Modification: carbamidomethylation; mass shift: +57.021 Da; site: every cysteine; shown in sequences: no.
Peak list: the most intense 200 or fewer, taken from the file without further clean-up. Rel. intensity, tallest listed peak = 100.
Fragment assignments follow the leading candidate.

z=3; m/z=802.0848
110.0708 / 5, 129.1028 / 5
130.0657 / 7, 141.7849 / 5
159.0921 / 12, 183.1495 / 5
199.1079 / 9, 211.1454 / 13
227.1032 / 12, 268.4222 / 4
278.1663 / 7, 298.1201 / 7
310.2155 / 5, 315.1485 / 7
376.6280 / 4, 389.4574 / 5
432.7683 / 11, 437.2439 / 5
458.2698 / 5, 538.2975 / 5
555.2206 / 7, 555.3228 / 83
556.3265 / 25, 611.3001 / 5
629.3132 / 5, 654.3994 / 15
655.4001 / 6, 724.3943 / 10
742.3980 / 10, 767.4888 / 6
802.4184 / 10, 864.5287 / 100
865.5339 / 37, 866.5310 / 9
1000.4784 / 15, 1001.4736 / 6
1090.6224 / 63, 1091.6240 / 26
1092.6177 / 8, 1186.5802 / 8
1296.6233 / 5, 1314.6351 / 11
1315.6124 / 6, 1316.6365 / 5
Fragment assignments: 159.0921 is imm. W | 183.1495 is PL-28 internal | 199.1079 is PE-28 internal | 211.1454 is PL internal | 227.1032 is PE internal | 278.1663 is y5^2+ | 432.7683 is y8^2+ | 458.2698 is y4 | 538.2975 is y5-17 | 555.3228 is y5 | 556.3265 is y5 isotope | 611.3001 is b5-18 | 629.3132 is b5 | 654.3994 is y6 | 655.4001 is y6 isotope | 724.3943 is b6-18 | 742.3980 is b6 | 767.4888 is y7 | 864.5287 is y8 | 865.5339 is y8 isotope | 866.5310 is y8 2nd isotope | 1000.4784 is b8 | 1001.4736 is b8 isotope | 1090.6224 is y10 | 1091.6240 is y10 isotope | 1092.6177 is y10 2nd isotope | 1186.5802 is b9 | 1296.6233 is b10-18 | 1314.6351 is b10
Best hit: EKEELIEEWQPEPLVPPVSR
Confidence in the match: 99%
Monoisotopic mass: 2403.2322 Da
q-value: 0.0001
Precursor neutral mass: 2403.233 Da

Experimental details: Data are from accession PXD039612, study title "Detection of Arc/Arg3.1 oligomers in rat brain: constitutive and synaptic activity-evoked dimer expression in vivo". Taxon: Rattus norvegicus. Digest: trypsin. The fragmentation method was HCD, and the measurements were made on Orbitrap Exploris 480.